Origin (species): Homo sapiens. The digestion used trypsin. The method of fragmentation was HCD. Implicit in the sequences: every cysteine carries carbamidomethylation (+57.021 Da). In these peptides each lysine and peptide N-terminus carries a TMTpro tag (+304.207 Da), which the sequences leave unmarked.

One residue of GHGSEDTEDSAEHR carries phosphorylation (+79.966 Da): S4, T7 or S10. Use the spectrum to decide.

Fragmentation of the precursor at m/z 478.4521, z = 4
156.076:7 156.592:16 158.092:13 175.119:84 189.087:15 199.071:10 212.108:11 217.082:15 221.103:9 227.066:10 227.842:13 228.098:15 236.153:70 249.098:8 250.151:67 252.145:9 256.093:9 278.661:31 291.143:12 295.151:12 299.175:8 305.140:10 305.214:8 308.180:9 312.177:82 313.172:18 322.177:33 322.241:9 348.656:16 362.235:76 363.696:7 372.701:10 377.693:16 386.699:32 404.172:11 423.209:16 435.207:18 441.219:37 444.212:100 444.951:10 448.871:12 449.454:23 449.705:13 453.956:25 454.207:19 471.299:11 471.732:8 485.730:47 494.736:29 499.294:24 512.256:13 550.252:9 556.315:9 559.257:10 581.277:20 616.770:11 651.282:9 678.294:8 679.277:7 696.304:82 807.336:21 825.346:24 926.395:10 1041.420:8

S10 is the modified position, so the peptide reads GHGSEDTEDS(ph)AEHR. S10, not T7, is consistent with b7(2+) at 494.736, b8(2+) at 559.257 and b9(2+) at 616.770. Modification at S10 explains b4(2+) at 322.177, b5(2+) at 386.699 and b6(2+) at 444.212; modification at S4 does not.

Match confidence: 99%
Matched peaks: y1 175.119, y2 312.177, y2(2+) 156.592, y3 441.219, y4 512.256, b1 362.235, b2 499.294, b2(2+) 250.151, b3 556.315, b3(2+) 278.661, b4(2+) 322.177, b5(2+) 386.699, b6(2+) 444.212, b7(2+) 494.736, b8(2+) 559.257, b9(2+) 616.770, y1-NH3 158.092, y2-NH3 295.151, y3-H2O 423.209, y3-H2O(2+) 212.108, y5-H3PO4 581.277, y5-H3PO4(2+) 291.143, y6-H3PO4 696.304, y6-H3PO4(2+) 348.656, y7-H3PO4 825.346, y8-H3PO4 926.395, y9-H3PO4 1041.420, b4-H2O(2+) 313.172, b5-H2O(2+) 377.693, b6-H2O(2+) 435.207, b7-H2O(2+) 485.730, b8-H2O(2+) 550.252, b10-H3PO4(2+) 651.282, a2 471.299, prec-H3PO4(4+) 453.956, int SE-CO 189.087, int SE-H2O 199.071, int SE 217.082, whole tag 305.214, prec-H3PO4(4+) 13C 454.207